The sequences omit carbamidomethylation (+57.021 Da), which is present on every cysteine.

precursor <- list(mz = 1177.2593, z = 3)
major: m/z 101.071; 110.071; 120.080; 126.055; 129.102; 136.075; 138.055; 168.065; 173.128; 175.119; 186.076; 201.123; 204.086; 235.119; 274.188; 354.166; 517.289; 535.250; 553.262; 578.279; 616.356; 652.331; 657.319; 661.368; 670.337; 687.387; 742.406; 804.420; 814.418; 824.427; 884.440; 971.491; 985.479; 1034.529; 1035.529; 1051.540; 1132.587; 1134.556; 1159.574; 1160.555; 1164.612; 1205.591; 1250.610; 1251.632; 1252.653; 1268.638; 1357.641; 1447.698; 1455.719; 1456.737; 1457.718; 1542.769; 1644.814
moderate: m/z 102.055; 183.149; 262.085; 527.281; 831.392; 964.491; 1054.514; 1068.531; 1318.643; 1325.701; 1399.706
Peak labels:
175.119  y1+
274.188  y2+
517.289  y4+
616.356  y5+
687.387  y6+
1252.653  y11+
1399.706  y12+
1456.737  y13+
1159.574  y21++
670.337  b7+
1357.641  y25-NH3++
553.262  b6-H2O+
652.331  b7-H2O+
964.491  b10-H2O+
804.420  b16-H2O++
884.440  b17-H2O++
102.055  a1+
527.281  internal-PSQTL
101.071  Imm-Q
120.080  Imm-F
136.075  Imm-Y
Top hit: ESGPSLVKPSQTLSLTCTVSGFSLSDYAVGWVR with an M+1 precursor - 85%
Molecular formula: C156H246N40O51S
Share of listed intensity explained: 31%
Cleavages seen: 10 of 32
Precursor neutral mass: 3528.756 Da (M+1 peak)

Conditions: Digestion of the proteins employed trypsin. Spectra from Orbitrap Exploris 480.